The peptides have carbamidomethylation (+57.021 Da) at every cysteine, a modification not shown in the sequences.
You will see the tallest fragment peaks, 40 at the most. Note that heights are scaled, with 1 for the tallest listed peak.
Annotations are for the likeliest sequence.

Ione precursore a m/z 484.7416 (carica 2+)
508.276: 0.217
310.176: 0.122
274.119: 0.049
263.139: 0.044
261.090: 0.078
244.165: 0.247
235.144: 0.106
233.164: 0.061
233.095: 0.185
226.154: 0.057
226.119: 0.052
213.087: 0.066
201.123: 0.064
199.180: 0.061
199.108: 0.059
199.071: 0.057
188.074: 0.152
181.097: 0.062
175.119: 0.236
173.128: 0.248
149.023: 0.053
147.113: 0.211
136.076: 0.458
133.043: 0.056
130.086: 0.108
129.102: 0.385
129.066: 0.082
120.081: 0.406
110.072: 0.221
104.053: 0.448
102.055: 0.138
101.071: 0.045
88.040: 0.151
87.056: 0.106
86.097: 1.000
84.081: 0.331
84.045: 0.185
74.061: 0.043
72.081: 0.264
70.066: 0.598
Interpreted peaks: 147.113 (y1 +K), 310.176 (y2 +Y), 508.276 (y4 +PT), 261.090 (b2 +ME), 129.102 (y1-H2O), 130.086 (y1-NH3), 233.095 (a2), 173.128 (int SL-CO), 181.097 (int PT-H2O), 199.108 (int PT), 201.123 (int SL), 70.066 (imm. P), 74.061 (imm. T), 84.045 (imm. E-H2O), 84.081 (imm. K-NH3), 86.097 (imm. L/I), 102.055 (imm. E), 104.053 (imm. M), 136.076 (imm. Y)
Call: MESLPTYK [0.99]
Formula: C43H69N9O14S; Mass error: +0.2 ppm; Explained intensity: 66%; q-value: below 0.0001; Protein's organism: Ovis aries; Measured neutral mass: 967.469 Da

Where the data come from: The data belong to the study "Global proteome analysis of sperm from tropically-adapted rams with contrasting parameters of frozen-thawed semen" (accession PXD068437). Material from Ovis aries was analysed. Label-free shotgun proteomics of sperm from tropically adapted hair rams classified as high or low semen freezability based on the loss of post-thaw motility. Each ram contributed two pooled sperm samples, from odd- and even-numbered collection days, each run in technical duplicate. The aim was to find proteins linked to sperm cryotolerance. Experimental condition: strain: hair sheep. enzyme=trypsin. The spectra were recorded on Q Exactive Plus.